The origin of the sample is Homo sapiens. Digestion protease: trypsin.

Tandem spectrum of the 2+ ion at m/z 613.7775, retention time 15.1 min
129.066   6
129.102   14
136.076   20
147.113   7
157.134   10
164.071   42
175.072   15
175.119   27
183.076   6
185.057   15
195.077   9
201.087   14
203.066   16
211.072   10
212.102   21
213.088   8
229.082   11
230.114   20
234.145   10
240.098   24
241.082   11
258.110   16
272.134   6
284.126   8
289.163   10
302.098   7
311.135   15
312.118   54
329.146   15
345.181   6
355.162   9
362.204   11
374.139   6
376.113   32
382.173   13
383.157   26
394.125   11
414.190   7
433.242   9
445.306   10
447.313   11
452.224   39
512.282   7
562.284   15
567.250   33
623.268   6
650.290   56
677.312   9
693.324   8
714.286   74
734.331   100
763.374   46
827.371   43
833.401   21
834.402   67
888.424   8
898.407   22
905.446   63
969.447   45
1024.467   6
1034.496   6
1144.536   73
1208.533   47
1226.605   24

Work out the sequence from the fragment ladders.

Precursor record: m/z 613.7775 | charge 2+ | neutral mass 1225.540 Da.

y ions, from the C-terminus, starting at water plus a proton (19.018):
y1 175.119: +156.101 = R
y2 289.163: +114.044 = N
y3 452.224: +163.061 = Y
y4 567.250: +115.026 = D
y5 714.286: +147.036 = M(+15.99)
y6 827.371: +113.085 = L/I
y7 898.407: +71.036 = A
y8 969.447: +71.040 = A
MH+ - last y ion: 257.10 = a gap that may be A + W, or C(+57.02) + P, or E + Q (this step gives no order)

b series, read from the N-terminus, starting from a proton (1.007):
b2 258.110: +257.103 = a gap that may be A + W, or C(+57.02) + P, or E + Q (this step gives no order)
b3 329.146: +71.036 = A

Partial sequence: [257.103]AALM[Oxidation]DYNR. Read L as L or I.

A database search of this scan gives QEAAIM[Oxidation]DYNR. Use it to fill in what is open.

257.103 = QE (calculated 257.101)
Its calculated mass is 1225.540 Da, and the precursor gives 1225.540.

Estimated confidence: high
Peak identities: immonium Y 136.076, y1 175.119, a2 230.114, b2-H2O 240.098, b2-NH3 241.082, b2 258.110, y2-NH3 272.134, y2 289.163, b3-H2O 311.135, b3-NH3 312.118, b3 329.146, b4-H2O 382.173, b4-NH3 383.157, y6(2+) 414.190, y3 452.224, y4 567.250, y5-CH4SO 650.290, y5 714.286, y6-CH4SO 763.374, y6 827.371, y7 898.407, y8-CH4SO 905.446, y8 969.447, y9-CH4SO 1034.496